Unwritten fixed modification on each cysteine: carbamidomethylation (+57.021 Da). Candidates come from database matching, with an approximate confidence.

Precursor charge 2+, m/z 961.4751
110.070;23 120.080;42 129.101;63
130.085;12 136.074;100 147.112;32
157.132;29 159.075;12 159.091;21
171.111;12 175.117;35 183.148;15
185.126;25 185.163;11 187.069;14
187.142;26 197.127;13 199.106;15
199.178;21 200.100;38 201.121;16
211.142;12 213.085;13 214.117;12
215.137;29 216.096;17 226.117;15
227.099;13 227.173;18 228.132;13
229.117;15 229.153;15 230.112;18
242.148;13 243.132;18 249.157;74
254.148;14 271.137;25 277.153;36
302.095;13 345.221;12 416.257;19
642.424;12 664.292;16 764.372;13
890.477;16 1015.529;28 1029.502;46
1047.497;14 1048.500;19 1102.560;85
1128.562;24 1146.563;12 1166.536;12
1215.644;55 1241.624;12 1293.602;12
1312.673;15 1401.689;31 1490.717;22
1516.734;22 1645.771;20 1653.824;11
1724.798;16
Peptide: YLEN(+0.98)GELSEEDIIAGLR
Assignment confidence: 0.99
Modifications: deamidation on N4 | Monoisotopic mass: 1920.9317 Da | Mass error: +2.1 ppm | Matched intensity: 35% | Bond coverage: 9 of 16 | Neutral mass: 1920.936 Da | Residues the ladder does not order: Y1-L2, N4-E6, E9-D11, G15-L16
Peaks accounted for:
  136.074 immonium Y
  175.117 y1+
  242.148 int. IAG
  249.157 a2+
  277.153 b2+
  302.095 int. EN(+0.98)G
  345.221 y3+
  416.257 y4+
  642.424 y6+
  1015.529 y9+
  1102.560 y10+
  1215.644 y11+
  1516.734 y14+
  1645.771 y15+

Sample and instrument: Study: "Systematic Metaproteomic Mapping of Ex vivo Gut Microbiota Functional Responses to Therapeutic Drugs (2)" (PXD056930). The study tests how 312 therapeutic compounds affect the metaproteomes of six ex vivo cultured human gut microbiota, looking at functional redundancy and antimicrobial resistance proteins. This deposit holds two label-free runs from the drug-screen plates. Recorded for this sample: organism: human gut metagenome; material: feces (ex vivo cultured gut microbiota). Proteins were subjected to digestion with trypsin. MS2 spectra: HCD, acquired on Orbitrap Exploris 480.